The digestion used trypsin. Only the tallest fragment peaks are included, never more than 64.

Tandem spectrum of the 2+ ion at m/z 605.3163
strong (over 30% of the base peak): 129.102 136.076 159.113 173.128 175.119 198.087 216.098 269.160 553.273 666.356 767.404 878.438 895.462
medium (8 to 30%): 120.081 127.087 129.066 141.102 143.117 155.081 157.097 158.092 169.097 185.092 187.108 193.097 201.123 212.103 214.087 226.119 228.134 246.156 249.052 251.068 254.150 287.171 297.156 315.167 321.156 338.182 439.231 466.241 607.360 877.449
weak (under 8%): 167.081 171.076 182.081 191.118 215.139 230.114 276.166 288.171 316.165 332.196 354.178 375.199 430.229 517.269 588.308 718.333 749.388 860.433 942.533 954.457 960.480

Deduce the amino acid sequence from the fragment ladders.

For precursor m/z 605.3163 and charge 2+: neutral mass 1208.618 Da.

y series, C-terminal end first, starting from the mass of water plus a proton (19.018):
y1 175.119: +156.101 = R
y2 338.182: +163.063 = Y
y3 466.241: +128.059 = Q
y4 553.273: +87.032 = S
y5 666.356: +113.083 = L/I
y6 767.404: +101.048 = T
y7 895.462: +128.058 = Q
MH+ - last y ion: 314.16 = a gap, perhaps K + W

b ions read from the N-terminal end; the starting point is a proton (1.007):
b 129.066: +128.059 = a gap, perhaps Q, or A + G
b 216.098: +87.032 = S
b 315.167: +99.069 = V

That gives [gap 128.059]SVQTLSQYR; these steps do not settle the rest. L stands for leucine or isoleucine, which have the same mass.

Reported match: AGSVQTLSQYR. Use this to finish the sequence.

AG accounts for the 128.059 gap (calc. 128.059).
Total: 1208.615 Da calculated, 1208.618 Da from the precursor.

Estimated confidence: 99%
Peak identities: 129.066 (b2+), 136.076 (imm(Y)), 158.092 (y1-NH3+), 159.113 (internal SV-CO), 169.097 (internal SV-H2O), 173.128 (internal LS-CO), 175.119 (y1+), 187.108 (internal SV), 198.087 (b3-H2O+), 201.123 (internal LS), 212.103 (internal QT-H2O), 215.139 (internal TL), 216.098 (b3+), 228.134 (internal VQ), 230.114 (internal QT), 287.171 (a4+), 297.156 (b4-H2O+), 315.167 (b4+), 321.156 (y2-NH3+), 338.182 (y2+), 375.199 (y6-H2O++), 430.229 (internal QTLS), 439.231 (y7-H2O++), 466.241 (y3+), 553.273 (y4+), 666.356 (y5+), 749.388 (y6-H2O+), 767.404 (y6+), 877.449 (y7-H2O+), 878.438 (y7-NH3+), 895.462 (y7+)